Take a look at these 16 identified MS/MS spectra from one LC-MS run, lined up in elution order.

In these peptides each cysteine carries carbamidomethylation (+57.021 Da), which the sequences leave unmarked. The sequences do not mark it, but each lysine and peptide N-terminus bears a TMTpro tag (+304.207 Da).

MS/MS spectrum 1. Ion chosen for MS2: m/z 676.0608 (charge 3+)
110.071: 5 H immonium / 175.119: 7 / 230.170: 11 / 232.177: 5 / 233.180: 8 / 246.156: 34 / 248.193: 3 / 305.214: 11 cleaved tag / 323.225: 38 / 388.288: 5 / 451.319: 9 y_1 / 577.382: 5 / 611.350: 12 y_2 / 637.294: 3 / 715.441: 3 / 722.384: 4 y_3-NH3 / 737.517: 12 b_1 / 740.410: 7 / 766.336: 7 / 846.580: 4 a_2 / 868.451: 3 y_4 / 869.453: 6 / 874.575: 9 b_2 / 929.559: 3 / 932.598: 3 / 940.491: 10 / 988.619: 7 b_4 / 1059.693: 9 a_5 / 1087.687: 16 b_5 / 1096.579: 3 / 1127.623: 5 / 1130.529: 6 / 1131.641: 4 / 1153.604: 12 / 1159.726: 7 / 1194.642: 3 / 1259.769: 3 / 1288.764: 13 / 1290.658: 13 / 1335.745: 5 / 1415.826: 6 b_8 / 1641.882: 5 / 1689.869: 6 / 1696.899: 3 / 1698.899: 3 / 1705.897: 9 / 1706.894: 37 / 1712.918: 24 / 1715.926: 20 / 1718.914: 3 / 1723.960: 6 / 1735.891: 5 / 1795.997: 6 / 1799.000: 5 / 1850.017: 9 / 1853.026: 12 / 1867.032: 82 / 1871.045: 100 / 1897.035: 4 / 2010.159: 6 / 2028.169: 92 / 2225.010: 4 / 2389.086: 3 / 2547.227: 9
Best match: KHGGVAEQCK, 0.90
Modified residues: only the fixed ones
Mass error: -0.3 ppm
Cleavages seen: 7 of 9
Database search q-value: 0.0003

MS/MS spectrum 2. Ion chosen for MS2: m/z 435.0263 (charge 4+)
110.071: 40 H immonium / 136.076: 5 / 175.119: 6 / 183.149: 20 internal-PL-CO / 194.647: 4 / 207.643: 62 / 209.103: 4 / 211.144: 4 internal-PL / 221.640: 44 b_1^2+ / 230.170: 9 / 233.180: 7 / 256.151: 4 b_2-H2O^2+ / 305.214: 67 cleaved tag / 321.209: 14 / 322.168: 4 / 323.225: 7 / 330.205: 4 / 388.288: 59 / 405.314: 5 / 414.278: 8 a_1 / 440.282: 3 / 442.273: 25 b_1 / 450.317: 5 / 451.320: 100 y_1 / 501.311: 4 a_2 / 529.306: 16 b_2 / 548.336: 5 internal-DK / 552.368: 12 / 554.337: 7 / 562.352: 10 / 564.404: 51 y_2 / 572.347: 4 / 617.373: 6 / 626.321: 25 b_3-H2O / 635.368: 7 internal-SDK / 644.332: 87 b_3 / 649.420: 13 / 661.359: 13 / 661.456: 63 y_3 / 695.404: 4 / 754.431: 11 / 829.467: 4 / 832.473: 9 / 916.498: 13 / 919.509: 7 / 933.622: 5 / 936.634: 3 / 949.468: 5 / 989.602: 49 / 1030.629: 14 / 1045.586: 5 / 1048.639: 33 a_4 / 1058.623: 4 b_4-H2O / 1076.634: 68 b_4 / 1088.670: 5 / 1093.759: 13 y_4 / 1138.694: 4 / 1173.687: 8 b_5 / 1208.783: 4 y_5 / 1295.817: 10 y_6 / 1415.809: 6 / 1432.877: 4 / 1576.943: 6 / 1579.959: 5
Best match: HSDKPLK, 0.99
Modified residues: only the fixed ones
Mass error: -0.3 ppm
Cleavages seen: 6 of 6
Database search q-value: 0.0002

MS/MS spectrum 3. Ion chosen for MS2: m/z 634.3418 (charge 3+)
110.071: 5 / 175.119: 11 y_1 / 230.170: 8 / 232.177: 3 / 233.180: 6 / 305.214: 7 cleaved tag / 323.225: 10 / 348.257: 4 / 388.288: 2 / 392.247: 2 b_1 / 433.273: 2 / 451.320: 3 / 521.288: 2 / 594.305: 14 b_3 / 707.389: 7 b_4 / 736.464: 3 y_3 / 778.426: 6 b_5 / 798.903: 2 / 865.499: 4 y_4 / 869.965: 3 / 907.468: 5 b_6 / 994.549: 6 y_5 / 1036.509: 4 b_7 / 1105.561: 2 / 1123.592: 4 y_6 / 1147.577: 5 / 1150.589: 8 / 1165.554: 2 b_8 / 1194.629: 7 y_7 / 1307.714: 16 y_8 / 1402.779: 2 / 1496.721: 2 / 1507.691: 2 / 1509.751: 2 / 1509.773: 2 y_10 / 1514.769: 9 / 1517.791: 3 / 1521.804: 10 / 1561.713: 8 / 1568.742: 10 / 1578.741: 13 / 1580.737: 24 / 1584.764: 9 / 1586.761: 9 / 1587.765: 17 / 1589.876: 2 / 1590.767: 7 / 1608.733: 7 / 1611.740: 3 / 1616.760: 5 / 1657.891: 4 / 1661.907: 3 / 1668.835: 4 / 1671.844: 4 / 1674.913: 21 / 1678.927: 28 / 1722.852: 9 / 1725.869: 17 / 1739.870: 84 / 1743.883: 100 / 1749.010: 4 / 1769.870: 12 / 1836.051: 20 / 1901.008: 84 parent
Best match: SSDLAEEEKER, 0.90
Modified residues: only the fixed ones
Mass error: +0.0 ppm
Cleavages seen: 8 of 10
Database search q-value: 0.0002

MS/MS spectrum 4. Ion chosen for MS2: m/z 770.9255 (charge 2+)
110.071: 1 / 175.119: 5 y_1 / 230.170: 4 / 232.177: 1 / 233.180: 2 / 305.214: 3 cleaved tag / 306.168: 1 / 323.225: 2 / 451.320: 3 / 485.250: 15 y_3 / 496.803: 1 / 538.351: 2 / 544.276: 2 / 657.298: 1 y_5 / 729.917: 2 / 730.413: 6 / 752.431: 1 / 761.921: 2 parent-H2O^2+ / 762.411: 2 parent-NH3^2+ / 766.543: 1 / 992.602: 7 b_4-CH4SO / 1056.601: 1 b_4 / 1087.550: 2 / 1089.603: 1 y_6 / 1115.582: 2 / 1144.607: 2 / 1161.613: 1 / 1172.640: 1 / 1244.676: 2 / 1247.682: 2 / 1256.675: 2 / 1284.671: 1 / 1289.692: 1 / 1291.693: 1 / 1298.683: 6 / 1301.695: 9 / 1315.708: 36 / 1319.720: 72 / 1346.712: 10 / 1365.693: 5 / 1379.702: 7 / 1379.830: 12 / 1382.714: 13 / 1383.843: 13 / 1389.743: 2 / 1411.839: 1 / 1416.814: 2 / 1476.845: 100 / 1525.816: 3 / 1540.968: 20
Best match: M(ox)KGDYFR, 0.90
Modified residues: oxidation on M1
Mass error: -0.0 ppm
Cleavages seen: 4 of 6
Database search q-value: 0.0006

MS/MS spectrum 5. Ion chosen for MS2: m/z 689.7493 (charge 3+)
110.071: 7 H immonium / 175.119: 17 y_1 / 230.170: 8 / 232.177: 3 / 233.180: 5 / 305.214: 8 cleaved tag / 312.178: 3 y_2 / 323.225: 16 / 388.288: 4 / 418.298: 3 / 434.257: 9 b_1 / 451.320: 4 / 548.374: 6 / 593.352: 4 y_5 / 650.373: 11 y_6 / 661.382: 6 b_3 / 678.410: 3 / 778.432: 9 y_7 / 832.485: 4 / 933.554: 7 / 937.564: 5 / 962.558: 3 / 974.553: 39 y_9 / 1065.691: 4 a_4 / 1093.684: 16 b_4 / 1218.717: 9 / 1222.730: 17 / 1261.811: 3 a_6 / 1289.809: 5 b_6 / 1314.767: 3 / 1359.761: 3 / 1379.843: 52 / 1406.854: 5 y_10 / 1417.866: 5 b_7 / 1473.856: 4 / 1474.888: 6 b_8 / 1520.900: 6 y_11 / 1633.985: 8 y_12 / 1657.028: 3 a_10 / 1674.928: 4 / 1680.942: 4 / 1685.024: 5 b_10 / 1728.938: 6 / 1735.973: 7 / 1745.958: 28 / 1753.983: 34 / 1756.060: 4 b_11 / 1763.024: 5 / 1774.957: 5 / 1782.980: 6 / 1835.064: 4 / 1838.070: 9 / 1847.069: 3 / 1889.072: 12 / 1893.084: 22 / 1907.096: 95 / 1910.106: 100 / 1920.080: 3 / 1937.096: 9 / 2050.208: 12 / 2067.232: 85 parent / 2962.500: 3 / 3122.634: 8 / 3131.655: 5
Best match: ELNKPVQGPLAHR, 0.99
Modified residues: only the fixed ones
Mass error: +0.7 ppm
Cleavages seen: 10 of 12
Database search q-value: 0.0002

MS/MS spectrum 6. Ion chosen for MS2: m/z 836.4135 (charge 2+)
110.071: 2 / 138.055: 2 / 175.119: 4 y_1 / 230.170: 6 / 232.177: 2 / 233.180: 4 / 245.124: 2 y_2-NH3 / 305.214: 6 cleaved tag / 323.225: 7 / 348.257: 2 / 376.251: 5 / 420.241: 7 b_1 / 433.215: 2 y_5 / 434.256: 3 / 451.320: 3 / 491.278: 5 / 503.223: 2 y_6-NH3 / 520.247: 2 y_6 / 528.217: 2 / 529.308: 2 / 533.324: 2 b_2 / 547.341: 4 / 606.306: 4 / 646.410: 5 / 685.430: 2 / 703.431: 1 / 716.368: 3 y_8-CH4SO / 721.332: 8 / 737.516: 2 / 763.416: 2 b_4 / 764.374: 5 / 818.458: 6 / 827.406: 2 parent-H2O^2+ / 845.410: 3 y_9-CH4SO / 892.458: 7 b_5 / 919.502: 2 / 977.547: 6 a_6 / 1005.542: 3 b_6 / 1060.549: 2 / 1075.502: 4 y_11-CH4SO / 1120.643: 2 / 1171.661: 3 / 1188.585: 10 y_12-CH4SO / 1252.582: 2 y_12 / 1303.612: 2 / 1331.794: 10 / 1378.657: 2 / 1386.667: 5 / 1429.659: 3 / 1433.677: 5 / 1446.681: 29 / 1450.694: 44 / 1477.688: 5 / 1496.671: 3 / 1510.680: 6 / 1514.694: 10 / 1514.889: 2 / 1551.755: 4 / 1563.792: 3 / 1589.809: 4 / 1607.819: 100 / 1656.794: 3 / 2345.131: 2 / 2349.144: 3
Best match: DITEEIM(ox)SGGGSR, 0.90
Modified residues: oxidation on M7
Mass error: +1.1 ppm
Cleavages seen: 8 of 12
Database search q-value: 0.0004

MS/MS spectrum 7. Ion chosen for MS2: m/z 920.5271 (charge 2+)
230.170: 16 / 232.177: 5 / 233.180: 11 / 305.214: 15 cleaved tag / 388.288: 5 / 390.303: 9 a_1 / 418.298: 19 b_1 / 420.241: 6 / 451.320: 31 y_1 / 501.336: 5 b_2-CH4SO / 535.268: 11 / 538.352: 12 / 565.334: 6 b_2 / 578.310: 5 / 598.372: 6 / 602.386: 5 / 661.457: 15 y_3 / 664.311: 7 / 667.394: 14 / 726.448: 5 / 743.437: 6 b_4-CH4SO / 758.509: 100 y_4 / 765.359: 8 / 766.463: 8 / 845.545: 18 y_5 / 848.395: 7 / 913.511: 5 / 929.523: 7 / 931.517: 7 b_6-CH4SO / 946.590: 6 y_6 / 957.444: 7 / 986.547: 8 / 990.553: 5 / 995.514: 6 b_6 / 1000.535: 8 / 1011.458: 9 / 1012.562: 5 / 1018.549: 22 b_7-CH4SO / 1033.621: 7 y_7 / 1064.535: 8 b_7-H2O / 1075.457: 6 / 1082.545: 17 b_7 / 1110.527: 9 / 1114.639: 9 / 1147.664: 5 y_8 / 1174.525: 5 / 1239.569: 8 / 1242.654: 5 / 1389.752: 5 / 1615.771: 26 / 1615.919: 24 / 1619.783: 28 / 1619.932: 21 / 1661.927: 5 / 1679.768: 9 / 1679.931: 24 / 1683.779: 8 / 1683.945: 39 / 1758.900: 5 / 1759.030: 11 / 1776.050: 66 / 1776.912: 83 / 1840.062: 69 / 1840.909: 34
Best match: LM(ox)QNSTSPPLK, 0.99
Modified residues: oxidation on M2
Mass error: -1.3 ppm
Cleavages seen: 9 of 10
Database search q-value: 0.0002

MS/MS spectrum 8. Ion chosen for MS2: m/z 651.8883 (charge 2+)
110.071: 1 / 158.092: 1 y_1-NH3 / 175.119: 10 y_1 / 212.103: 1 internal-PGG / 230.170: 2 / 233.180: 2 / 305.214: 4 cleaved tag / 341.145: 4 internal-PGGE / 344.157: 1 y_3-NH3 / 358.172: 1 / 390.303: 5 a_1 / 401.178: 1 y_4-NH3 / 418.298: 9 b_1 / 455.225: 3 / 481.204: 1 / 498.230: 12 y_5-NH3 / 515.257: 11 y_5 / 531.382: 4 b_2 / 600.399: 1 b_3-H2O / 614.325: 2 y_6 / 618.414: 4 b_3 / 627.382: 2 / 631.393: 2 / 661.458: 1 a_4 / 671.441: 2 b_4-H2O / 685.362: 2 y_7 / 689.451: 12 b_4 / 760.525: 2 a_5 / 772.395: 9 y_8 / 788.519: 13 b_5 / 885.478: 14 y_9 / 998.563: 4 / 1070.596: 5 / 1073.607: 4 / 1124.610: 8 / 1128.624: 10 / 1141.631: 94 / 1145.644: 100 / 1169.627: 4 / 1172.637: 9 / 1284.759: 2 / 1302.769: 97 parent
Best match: LLSAVPGGER, 0.99
Modified residues: only the fixed ones
Mass error: -0.6 ppm
Cleavages seen: 6 of 9
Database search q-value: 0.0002

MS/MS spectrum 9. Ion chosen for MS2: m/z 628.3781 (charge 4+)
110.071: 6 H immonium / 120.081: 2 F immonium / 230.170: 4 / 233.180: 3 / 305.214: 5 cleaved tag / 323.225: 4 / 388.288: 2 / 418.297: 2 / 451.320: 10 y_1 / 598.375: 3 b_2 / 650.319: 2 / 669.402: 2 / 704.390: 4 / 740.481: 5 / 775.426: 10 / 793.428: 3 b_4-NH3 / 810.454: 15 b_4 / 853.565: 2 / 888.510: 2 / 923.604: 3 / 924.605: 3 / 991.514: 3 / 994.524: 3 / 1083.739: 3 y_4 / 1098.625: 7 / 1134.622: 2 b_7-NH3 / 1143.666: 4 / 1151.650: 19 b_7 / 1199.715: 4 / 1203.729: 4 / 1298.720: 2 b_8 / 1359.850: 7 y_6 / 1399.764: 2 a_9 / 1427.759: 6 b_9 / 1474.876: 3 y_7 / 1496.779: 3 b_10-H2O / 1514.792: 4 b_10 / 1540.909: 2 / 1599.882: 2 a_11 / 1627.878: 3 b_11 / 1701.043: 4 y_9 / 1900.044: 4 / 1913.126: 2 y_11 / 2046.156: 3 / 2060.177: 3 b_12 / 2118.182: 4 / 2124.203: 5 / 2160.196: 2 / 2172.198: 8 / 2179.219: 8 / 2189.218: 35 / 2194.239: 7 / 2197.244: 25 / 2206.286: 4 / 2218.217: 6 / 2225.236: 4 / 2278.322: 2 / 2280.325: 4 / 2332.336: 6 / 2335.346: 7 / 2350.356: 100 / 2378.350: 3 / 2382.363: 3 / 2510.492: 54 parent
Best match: HRPDLLDFESLKK, 0.99
Modified residues: only the fixed ones
Mass error: -0.2 ppm
Cleavages seen: 9 of 12
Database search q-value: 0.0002

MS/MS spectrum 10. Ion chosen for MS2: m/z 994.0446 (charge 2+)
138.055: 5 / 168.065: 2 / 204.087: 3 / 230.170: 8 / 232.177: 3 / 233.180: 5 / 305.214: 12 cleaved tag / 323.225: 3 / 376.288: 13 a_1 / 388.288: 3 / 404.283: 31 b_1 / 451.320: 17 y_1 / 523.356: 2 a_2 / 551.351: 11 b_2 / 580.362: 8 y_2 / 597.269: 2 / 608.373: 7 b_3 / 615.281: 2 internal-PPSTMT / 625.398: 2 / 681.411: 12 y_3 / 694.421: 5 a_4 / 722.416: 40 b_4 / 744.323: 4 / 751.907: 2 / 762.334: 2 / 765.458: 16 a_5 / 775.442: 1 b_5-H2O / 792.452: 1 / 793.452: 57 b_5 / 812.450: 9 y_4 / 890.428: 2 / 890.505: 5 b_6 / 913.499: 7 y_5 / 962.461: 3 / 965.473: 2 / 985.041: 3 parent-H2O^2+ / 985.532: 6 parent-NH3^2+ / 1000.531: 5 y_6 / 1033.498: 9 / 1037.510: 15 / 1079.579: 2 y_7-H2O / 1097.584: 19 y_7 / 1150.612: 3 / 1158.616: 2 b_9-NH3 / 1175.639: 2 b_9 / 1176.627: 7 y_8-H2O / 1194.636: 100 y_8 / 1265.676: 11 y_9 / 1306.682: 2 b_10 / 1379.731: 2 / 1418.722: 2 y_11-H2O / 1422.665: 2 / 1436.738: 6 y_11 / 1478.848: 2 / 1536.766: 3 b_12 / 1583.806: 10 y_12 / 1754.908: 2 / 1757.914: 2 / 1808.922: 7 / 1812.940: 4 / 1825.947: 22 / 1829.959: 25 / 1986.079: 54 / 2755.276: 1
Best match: VFGNAPPSTMTEK, 0.99
Modified residues: only the fixed ones
Mass error: +0.3 ppm
Cleavages seen: 12 of 12
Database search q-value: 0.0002

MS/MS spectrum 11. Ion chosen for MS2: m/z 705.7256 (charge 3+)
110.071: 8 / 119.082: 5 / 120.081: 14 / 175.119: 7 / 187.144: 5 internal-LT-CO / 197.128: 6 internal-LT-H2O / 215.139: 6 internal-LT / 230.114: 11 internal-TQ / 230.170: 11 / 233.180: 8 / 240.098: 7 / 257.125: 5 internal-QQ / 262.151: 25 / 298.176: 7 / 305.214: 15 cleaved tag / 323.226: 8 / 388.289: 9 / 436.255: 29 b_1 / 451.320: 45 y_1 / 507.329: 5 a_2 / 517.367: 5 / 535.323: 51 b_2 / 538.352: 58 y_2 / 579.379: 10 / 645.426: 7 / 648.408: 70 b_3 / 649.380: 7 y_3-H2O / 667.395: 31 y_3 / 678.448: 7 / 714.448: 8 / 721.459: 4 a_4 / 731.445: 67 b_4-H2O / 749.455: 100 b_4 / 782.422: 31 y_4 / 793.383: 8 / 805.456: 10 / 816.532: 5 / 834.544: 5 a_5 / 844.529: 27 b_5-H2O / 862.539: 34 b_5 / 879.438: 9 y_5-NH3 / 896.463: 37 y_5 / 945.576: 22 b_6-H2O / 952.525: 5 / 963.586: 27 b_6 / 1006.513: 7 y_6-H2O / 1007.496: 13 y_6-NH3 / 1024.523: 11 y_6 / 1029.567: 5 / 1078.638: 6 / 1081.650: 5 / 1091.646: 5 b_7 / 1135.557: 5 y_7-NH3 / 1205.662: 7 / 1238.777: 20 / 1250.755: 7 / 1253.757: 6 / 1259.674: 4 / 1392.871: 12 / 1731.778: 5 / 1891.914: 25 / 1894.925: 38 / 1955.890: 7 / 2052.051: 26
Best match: MVLTLTQQNDESK, 0.99
Modified residues: only the fixed ones
Mass error: +0.5 ppm
Cleavages seen: 12 of 12
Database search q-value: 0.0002

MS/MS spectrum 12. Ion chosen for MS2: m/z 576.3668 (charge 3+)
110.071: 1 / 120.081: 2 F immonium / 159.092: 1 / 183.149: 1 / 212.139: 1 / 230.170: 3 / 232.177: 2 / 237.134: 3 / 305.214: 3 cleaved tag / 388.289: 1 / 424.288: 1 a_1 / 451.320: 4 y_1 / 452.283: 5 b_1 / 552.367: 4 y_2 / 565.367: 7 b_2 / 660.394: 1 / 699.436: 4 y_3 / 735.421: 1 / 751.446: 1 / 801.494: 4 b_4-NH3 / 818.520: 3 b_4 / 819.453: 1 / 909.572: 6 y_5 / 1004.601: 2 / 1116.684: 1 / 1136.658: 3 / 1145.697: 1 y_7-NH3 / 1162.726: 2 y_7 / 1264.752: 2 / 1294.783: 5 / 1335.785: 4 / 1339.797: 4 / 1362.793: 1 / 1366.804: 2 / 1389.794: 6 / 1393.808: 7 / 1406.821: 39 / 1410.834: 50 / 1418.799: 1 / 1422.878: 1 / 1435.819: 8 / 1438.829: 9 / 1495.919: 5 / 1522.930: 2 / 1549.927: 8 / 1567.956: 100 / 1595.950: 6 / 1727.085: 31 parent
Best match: FLPRPLFTK, 0.90
Modified residues: only the fixed ones
Mass error: -0.3 ppm
Cleavages seen: 6 of 8
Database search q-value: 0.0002

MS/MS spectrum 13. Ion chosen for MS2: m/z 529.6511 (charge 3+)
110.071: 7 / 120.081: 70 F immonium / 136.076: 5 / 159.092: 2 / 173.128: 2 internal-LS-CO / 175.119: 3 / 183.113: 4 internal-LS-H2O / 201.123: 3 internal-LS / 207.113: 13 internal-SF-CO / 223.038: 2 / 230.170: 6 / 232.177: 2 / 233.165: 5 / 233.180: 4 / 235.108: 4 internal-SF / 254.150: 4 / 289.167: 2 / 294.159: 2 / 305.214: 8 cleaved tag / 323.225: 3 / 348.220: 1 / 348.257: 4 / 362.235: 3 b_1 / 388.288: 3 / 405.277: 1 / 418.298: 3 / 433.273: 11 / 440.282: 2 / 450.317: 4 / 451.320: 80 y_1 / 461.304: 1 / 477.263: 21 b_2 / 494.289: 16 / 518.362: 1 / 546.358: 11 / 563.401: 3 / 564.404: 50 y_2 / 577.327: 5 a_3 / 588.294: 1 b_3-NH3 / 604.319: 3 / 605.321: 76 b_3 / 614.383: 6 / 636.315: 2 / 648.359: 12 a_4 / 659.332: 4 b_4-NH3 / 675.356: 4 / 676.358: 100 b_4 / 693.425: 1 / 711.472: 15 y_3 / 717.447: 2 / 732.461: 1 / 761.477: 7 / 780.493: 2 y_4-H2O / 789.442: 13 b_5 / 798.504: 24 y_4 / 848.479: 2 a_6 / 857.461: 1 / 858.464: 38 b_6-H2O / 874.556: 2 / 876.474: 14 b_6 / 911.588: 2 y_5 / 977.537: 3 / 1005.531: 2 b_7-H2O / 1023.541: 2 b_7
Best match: GDQALSFLK, 0.99
Modified residues: only the fixed ones
Mass error: -0.6 ppm
Cleavages seen: 8 of 8
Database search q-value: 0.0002

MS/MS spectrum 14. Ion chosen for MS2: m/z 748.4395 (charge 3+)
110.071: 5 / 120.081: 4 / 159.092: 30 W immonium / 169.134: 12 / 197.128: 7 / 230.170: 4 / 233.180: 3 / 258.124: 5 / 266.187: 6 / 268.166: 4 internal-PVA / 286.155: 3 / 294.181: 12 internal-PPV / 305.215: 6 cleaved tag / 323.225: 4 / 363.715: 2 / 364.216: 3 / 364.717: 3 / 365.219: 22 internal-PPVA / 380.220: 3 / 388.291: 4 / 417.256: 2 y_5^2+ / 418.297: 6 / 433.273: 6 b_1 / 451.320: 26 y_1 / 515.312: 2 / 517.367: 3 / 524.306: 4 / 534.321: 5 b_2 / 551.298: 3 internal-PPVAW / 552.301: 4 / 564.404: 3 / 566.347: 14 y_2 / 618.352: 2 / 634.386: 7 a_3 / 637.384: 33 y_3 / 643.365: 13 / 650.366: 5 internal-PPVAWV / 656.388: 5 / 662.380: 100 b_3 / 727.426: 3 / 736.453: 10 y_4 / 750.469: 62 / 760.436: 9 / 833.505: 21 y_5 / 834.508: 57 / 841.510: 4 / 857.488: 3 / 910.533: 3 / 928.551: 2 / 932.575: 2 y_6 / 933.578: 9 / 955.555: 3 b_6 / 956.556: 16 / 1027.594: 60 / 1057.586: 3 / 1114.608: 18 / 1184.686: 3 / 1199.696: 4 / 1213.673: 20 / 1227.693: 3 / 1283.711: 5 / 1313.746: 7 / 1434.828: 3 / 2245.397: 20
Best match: QTQPPVAWVVPVADK, 0.99
Modified residues: only the fixed ones
Mass error: -0.2 ppm
Cleavages seen: 10 of 14
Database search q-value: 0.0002

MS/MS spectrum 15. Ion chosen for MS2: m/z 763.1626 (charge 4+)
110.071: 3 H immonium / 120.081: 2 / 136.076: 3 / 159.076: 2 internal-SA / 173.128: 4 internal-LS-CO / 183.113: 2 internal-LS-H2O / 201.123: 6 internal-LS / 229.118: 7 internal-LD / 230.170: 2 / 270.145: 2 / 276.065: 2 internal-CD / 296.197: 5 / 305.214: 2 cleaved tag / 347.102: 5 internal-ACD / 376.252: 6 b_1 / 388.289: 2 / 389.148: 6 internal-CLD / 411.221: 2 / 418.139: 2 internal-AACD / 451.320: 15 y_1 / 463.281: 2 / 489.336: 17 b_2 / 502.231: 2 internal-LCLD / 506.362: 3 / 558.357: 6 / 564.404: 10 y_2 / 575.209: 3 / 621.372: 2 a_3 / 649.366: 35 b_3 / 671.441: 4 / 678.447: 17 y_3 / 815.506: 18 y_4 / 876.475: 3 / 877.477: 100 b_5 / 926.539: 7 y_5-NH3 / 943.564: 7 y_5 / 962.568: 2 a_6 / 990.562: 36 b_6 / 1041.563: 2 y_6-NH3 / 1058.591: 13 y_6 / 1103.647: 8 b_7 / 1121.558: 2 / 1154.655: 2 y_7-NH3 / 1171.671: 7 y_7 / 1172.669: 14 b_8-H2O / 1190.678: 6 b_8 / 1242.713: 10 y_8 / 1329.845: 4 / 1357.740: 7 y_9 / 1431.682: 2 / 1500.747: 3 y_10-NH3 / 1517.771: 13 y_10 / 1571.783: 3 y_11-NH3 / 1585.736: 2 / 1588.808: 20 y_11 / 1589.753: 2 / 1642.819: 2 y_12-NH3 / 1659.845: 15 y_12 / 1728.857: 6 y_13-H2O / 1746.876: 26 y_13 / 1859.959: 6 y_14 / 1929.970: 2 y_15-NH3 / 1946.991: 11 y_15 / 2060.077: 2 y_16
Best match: ALCLDLLSLSAACDALDQHNLK, 0.99
Modified residues: only the fixed ones
Mass error: -0.7 ppm
Cleavages seen: 20 of 21
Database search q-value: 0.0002

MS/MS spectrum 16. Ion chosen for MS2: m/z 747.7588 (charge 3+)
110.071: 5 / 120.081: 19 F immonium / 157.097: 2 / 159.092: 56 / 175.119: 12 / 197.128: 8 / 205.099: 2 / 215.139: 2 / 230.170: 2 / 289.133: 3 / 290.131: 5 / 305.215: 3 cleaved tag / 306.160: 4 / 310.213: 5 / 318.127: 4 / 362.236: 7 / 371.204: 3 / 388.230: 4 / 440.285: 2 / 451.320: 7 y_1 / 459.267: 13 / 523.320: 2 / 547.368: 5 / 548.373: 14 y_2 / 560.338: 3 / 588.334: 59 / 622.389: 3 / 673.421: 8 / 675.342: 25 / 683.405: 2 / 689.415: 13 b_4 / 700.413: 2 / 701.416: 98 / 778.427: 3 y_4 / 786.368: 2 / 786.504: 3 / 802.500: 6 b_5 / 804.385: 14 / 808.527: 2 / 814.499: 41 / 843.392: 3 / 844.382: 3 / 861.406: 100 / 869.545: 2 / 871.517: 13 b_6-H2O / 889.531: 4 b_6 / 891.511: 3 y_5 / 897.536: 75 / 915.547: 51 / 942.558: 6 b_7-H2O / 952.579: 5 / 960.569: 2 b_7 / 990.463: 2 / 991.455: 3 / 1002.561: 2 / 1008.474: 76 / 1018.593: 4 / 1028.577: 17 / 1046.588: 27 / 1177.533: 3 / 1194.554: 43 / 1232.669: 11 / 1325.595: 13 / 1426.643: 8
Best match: ADVVISAFGSVLDDPK, 0.90
Modified residues: only the fixed ones
Mass error: -0.2 ppm
Cleavages seen: 8 of 15
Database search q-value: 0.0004
Likely also present: GPELLTMWFGESEANVR, charge 3, m/z 747.38; its peaks: 175.119 -> y_1; 388.230 -> y_3; 459.267 -> y_4; 588.334 -> b_3; 675.342 -> y_6; 701.416 -> b_4; 804.385 -> y_7; 814.499 -> b_5; 861.406 -> y_8; 915.547 -> b_6; 1008.474 -> y_9; 1046.588 -> b_7; 1194.554 -> y_10; 1232.669 -> b_8; 1325.595 -> y_11; 1426.643 -> y_12

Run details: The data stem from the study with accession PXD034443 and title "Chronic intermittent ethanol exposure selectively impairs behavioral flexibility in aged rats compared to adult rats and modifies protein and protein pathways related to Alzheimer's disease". Sample: Rattus norvegicus. Sample conditions: material: hippocampus; time: aged (70 weeks old at start); tmt mix: ethanol gavage and water gavage rats; fraction: 10. For digestion, trypsin was used. Spectra were acquired on Q Exactive HF.